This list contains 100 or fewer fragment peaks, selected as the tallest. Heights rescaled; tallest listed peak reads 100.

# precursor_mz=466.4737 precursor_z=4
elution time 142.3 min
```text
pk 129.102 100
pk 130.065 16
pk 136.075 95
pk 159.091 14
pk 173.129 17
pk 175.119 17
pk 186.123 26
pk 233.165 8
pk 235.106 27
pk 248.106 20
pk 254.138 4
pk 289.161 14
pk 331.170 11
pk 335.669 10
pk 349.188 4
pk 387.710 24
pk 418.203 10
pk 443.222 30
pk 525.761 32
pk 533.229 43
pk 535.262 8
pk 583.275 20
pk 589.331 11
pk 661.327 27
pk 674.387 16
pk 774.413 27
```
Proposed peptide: GKYWYDFELKDENR
Match confidence: high, 99%
PTMs: none
Chemical formula: C86H119N21O26
Precursor error: +1.2 ppm
Intensity explained: 64%
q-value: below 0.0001
Source protein: Adhesin (PP_0765, Q88PT3)
Location: 110-123
Observed mass: 1861.866 Da
Order not shown by the fragments: G1-K2, F7-E8
Labelled peaks: immonium Y (136.075), immonium W (159.091), y1 (175.119), b2 (186.123), y2 (289.161), y5^2 (331.170), b3 (349.188), y6^2 (387.710), y3 (418.203), y7-18^2 (443.222), y8^2 (525.761), y4 (533.229), b4 (535.262), y9^2 (583.275), y5 (661.327), y6 (774.413)

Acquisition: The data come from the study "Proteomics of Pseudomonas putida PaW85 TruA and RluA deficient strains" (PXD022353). The sample comes from Pseudomonas putida KT2440. Conditions of this sample: strain: PaW85 (KT2440 isogenic); material: whole cells; genotype: wild type; medium: M9 glucose + casamino acids; time: mid-log phase. Enzyme: trypsin. Instrument for these spectra: LTQ Orbitrap XL.